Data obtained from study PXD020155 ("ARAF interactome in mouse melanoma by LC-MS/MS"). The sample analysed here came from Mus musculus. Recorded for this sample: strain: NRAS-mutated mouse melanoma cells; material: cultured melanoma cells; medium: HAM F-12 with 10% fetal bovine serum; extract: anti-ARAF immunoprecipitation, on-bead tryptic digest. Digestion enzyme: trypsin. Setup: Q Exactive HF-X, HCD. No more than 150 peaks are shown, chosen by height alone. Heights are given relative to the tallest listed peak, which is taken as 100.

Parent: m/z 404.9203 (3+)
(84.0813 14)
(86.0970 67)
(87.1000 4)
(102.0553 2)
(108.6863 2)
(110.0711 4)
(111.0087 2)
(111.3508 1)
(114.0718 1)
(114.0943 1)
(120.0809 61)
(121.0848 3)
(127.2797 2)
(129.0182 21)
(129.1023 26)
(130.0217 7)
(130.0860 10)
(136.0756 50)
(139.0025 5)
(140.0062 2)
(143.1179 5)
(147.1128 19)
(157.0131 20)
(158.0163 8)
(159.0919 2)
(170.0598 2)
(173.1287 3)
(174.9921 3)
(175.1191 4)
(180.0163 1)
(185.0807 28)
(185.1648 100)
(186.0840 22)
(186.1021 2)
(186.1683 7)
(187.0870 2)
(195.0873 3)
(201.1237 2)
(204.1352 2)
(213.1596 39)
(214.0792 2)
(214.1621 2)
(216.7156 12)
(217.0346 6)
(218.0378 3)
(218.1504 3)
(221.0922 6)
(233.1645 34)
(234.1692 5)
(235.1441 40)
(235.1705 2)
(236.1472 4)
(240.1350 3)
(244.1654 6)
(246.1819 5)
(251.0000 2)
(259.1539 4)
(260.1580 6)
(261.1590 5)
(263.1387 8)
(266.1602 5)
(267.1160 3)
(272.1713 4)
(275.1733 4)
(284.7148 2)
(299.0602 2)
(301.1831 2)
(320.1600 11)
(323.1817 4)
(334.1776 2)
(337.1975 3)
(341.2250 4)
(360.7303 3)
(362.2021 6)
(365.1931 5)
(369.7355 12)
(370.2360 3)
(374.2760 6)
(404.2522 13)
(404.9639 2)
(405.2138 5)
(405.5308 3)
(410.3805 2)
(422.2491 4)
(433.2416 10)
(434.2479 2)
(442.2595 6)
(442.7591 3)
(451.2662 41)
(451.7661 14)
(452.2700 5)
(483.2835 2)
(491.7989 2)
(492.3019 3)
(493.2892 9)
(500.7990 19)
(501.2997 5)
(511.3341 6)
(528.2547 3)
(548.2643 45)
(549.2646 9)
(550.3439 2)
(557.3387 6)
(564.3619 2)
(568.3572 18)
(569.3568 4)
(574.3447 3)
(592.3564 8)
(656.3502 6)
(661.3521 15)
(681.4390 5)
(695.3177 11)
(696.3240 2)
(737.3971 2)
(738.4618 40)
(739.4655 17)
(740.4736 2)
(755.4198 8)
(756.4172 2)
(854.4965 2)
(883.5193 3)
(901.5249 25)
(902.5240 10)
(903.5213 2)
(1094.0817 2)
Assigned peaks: 185.1648 [a2], 86.0970 [imm. L/I], 136.0756 [imm. Y], 451.2662 [y8++], 738.4618 [y7], 235.1441 [internal VY-CO], 213.1596 [b2], 129.1023 [y1-H2O], 901.5249 [y8], 147.1128 [y1], 500.7990 [y9++], 568.3572 [y5], 739.4655 [y7 iso1], 84.0813 [imm. K-NH3], 451.7661 [y8++ iso1], 369.7355 [y7++], 320.1600 [internal VYG], 902.5240 [y8 iso1], 130.0860 [y1-NH3], 433.2416 [internal LVYG], 263.1387 [internal VY], 186.1683 [a2 iso1], 374.2760 [y3], 221.0922 [internal YG], 557.3387 [y10++], 511.3341 [y4], 681.4390 [y6], 246.1819 [y2], 452.2700 [y8++ iso2], 266.1602 [internal HK], 501.2997 [y9++ iso1], 365.1931 [internal GLGH], 236.1472 [internal VY-CO iso1], 87.1000 [imm. L/I iso1], 323.1817 [internal GHK], 569.3568 [y5 iso1], 341.2250 [y6++], 110.0711 [imm. H], 422.2491 [internal GHKV], 370.2360 [y7++ iso1], 195.0873 [internal GH], 434.2479 [internal LVYG iso1], 903.5213 [y8 iso2], 334.1776 [internal YGL], 740.4736 [y7 iso2], 214.1621 [b2 iso1]
Plausible peptides: {"VLVYGLGHKVK": "99%"}
Mods: none
Formula: C58H97N15O13
Calculated monoisotopic mass: 1211.7390 Da
Error: +0.0 ppm
Backbone bonds with an ion: 10 of 10
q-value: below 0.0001
Source protein: HECT domain E3 ubiquitin protein ligase 4 (Hectd4, E9Q2E4)
Taxon: Mus musculus
Order taken from the database: none